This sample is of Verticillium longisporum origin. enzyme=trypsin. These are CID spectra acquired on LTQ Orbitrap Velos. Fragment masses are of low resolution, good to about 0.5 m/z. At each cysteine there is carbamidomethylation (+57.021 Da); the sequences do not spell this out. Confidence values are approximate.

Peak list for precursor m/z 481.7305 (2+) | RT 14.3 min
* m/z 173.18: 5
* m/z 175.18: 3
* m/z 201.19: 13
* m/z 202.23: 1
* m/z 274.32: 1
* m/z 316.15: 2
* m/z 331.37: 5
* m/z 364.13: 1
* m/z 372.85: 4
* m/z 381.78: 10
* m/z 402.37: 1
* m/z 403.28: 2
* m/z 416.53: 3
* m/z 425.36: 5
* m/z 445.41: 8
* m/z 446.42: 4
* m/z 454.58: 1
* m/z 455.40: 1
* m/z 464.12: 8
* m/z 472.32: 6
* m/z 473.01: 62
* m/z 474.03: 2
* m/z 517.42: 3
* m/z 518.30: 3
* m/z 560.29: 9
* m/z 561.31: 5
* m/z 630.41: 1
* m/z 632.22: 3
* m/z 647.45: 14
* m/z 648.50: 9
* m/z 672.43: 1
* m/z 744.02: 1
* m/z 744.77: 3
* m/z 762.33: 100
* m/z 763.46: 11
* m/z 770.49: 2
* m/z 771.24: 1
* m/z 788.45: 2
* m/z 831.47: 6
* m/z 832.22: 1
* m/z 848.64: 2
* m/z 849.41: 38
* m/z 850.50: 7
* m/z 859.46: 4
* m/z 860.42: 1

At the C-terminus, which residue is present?
Arginine, symbol R.

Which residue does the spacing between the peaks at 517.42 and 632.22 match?
Difference 114.80, in line with aspartate (D) (residue mass 115.03).

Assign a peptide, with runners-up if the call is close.
GVSASDDVGR (0.98)

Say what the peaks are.
  175.18 y1
  331.37 y3
  473.01 parent-H2O++
  517.42 b6
  632.22 b7